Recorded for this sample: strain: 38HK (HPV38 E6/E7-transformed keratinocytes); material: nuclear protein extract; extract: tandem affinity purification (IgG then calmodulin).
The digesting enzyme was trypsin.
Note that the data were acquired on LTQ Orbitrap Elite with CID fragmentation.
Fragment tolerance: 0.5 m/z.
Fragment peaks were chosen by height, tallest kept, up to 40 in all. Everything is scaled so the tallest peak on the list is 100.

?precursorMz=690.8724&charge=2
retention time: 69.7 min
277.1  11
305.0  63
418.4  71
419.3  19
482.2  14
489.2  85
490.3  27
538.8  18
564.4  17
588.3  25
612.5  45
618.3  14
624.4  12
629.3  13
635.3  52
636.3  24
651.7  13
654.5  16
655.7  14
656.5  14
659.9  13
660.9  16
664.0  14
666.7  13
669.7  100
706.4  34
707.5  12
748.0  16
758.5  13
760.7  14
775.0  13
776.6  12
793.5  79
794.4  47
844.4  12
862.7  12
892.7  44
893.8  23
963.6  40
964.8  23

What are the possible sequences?
#1 [Carbamyl]-NFIAVSAANRFK (0.90)

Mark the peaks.
277.1 (a2 or y2-NH3) | 305.0 (b2) | 418.4 (b3) | 419.3 (b3 isotope) | 482.2 (y9++) | 489.2 (b4) | 490.3 (b4 isotope) | 538.8 (y10++) | 564.4 (y4) | 588.3 (b5) | 612.5 (y11++) | 618.3 (y5-NH3 or b11++) | 635.3 (y5) | 636.3 (y5 isotope) | 706.4 (y6) | 707.5 (y6 isotope) | 793.5 (y7) | 794.4 (y7 isotope) | 892.7 (y8) | 893.8 (y8 isotope) | 963.6 (y9) | 964.8 (y9 isotope)

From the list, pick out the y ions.
y4, y5, y6, y7, y8, y9, y10 and y11.

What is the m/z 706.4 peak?
m/z 706.4 is assigned as y6, that is, the last 6 residues (AANRFK), charge 1+.